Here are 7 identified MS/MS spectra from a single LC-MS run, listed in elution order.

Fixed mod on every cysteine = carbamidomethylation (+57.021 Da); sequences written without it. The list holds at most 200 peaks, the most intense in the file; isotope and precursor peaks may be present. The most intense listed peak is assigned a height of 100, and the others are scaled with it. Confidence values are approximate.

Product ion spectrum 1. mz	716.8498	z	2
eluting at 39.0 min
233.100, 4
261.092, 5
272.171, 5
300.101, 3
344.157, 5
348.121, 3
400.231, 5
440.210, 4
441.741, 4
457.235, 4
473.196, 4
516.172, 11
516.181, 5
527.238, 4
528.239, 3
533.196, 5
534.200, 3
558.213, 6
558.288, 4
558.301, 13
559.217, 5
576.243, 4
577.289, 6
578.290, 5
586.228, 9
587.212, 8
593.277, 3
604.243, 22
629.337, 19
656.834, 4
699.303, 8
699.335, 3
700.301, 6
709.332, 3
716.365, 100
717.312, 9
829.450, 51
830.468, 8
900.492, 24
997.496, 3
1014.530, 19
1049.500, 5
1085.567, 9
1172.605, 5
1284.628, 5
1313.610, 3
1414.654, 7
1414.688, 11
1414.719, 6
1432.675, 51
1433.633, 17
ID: MESANAISASAQPR, high
Elemental formula: C57H97N19O22S | Precursor mass error: +5.2 ppm | Share of listed intensity explained: 48% | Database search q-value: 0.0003 | Neutral mass: 1431.685 Da
Fragment assignments:
y8	829.450
y9	900.492
b6	604.243
y6	629.337
y10	1014.530
y5	558.301
b5-NH3	516.172
y11	1085.567
b6-H2O	586.228
b7-H2O	699.303
b6-NH3	587.212
b7-H2O M+1	700.301
int SANA	344.157
y13-NH3	1284.628
y12	1172.605
y2	272.171
y3	400.231
b5	533.196
b2	261.092
y9-H2O 2+	441.741
a2	233.100
a6	576.243
y7-NH3	699.335
b3	348.121
b5 M+1	534.200
y10-NH3	997.496

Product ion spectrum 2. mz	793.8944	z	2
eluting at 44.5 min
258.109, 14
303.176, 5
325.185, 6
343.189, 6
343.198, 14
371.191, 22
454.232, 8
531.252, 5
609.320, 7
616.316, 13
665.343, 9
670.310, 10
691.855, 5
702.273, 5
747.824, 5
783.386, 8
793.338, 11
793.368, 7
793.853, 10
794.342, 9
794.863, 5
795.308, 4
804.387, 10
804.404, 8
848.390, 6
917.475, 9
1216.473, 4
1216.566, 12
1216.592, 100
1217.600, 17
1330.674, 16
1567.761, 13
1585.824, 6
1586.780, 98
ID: GEALPSDLSTGQQQR, fairly high
Elemental formula: C64H107N21O26 | Precursor mass error: +2.9 ppm | Share of listed intensity explained: 68% | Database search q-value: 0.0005 | Neutral mass: 1585.774 Da
Fragment assignments:
y11	1216.592
precursor	1586.780
b4	371.191
y11 M+1	1217.600
a4	343.198
b3	258.109
y5	616.316
b7	670.310
y12 2+	665.343
y8	917.475
y7	804.404
b8	783.386
y2	303.176
y13-H2O 2+	691.855

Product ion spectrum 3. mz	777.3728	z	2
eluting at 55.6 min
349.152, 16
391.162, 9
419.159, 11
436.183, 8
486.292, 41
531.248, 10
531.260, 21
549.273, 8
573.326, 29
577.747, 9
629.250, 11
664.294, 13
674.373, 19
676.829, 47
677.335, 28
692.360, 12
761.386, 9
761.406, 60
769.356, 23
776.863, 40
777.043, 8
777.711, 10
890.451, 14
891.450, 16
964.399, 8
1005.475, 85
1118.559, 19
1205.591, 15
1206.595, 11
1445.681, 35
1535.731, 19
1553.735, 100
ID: SNFSLDESTSPELK, high
Elemental formula: C66H104N16O27 | Precursor mass error: +3.5 ppm | Share of listed intensity explained: 72% | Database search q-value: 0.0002 | Neutral mass: 1552.731 Da
Fragment assignments:
precursor	1553.735
y9	1005.475
y7	761.406
y12 2+	676.829
y4	486.292
y5	573.326
y12 2+ M+1	677.335
b5-H2O	531.260
y6	674.373
y10	1118.559
b3	349.152
y11	1205.591
y8	890.451
b6	664.294
b4-NH3	419.159
y11 M+1	1206.595
b4	436.183
b5	549.273
b9-NH3	964.399

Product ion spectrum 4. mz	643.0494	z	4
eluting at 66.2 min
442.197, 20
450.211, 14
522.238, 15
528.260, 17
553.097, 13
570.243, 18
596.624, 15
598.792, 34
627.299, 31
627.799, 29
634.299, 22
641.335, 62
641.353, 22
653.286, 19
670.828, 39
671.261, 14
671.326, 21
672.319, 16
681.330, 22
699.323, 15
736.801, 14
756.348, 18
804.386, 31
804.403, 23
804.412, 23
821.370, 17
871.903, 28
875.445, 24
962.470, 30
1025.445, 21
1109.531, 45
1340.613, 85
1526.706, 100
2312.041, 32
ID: EKPSQEQTDWSGSFSAYLESHR, high
Elemental formula: C111H161N31O40 | Precursor mass error: +6.5 ppm | Share of listed intensity explained: 75% | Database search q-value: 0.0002 | Neutral mass: 2568.168 Da
Fragment assignments:
y13	1526.706
y12	1340.613
y5	641.335
y9	1109.531
y12 2+	670.828
y10 2+	598.792
y20	2312.041
y11 2+	627.299
y8	962.470
y11 2+ M+1	627.799
y15 2+	871.903
y7	875.445
y6	804.403
b6-H2O	681.330
b9-H2O	1025.445
y12 2+ M+1	671.326
int PSQE	442.197
y4	528.260
y14 2+	821.370
b6	699.323
b9 2+	522.238

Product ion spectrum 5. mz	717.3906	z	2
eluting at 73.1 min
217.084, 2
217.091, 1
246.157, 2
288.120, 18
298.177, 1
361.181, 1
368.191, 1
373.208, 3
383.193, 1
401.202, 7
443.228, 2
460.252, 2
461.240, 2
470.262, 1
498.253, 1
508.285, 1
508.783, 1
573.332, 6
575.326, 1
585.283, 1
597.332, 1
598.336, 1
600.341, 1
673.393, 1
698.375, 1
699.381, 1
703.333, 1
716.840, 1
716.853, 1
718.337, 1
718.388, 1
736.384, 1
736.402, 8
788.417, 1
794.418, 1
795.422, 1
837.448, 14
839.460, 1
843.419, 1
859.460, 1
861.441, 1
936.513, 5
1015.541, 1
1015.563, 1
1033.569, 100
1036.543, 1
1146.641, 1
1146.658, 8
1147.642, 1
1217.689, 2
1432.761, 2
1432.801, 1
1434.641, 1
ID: SEALPVTYIVDAR, high
Elemental formula: C64H104N16O21 | Precursor mass error: +7.3 ppm | Share of listed intensity explained: 92% | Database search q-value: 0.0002 | Neutral mass: 1432.767 Da
Fragment assignments:
y9	1033.569
b3	288.120
y7	837.448
y6	736.402
y10	1146.658
b4	401.202
y5	573.332
y8	936.513
a4	373.208
y4	460.252
b2	217.084
y11	1217.689
y2	246.157
y4-NH3	443.228
int PVTY	461.240
y9-NH3 2+	508.783
b4-H2O	383.193
y9-H2O 2+	508.285
int PVTYIV	673.393
b8	861.441
int PVT	298.177
b7	698.375
y11-H2O 2+	600.341
y3	361.181
b6	597.332
b7 M+1	699.381
b5	498.253
y9-H2O	1015.563
a5	470.262
b8-H2O	843.419

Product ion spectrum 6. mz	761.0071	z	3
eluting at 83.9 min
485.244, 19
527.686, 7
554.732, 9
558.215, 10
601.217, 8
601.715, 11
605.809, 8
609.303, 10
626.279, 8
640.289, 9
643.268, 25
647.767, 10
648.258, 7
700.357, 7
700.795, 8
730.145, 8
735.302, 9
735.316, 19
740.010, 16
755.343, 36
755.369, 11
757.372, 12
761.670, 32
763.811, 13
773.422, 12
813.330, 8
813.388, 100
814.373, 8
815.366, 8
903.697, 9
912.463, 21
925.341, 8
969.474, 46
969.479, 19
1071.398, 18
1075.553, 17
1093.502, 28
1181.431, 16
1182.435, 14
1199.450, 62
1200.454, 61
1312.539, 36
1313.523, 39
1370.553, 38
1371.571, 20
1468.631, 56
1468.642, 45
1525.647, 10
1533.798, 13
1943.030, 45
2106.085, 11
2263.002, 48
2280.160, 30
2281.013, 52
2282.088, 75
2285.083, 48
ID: DNGHQGEWM[Oxidation]AGLGVGFNFGGSK, fairly high
Elemental formula: C99H141N29O32S | Precursor mass error: -1.0 ppm | Share of listed intensity explained: 42% | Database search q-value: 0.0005 | Neutral mass: 2279.999 Da
Fragment assignments:
y8	813.388
b11	1199.450
b11 M+1	1200.454
b14	1468.631
precursor	2281.013
b12	1312.539
precursor-NH3 3+	755.343
y9	912.463
y10	969.479
y10 2+	485.244
b9	1071.398
b11-H2O	1181.431
b11-H2O M+1	1182.435
b15	1525.647
y6	609.303
b12-H2O 2+	647.767
y13 2+	605.809
b9-NH3 2+	527.686
b12-NH3 2+	648.258

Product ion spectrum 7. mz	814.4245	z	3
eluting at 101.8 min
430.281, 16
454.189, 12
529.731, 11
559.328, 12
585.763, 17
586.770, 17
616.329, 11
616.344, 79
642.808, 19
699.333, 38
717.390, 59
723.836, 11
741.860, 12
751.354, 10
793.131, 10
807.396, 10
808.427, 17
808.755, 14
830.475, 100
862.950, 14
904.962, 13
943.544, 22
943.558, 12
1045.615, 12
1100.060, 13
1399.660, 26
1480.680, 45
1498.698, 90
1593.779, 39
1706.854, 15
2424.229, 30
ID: MQGHPEVIDYLNTLLTGELAAR, fairly high
Elemental formula: C107H173N29O34S | Precursor mass error: +3.9 ppm | Share of listed intensity explained: 74% | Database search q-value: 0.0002 | Neutral mass: 2440.252 Da
Fragment assignments:
y8	830.475
b13	1498.698
y6	616.344
y7	717.390
b13-H2O	1480.680
b14-H2O	1593.779
b12 2+	699.333
precursor-H2O 3+	808.427
b10 2+	585.763
y4	430.281
b15-H2O	1706.854
b15 2+	862.950
precursor-H2O 3+ M+1	808.755
b16-NH3 2+	904.962
b4	454.189
y9	943.558
y5	559.328

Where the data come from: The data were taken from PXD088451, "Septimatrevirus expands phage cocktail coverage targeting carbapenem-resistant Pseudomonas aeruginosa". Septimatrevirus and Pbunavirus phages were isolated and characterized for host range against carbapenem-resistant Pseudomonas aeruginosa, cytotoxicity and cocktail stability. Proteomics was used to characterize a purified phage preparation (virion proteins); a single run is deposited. Digestion was done with trypsin. Mass spectrometer used: timsTOF HT.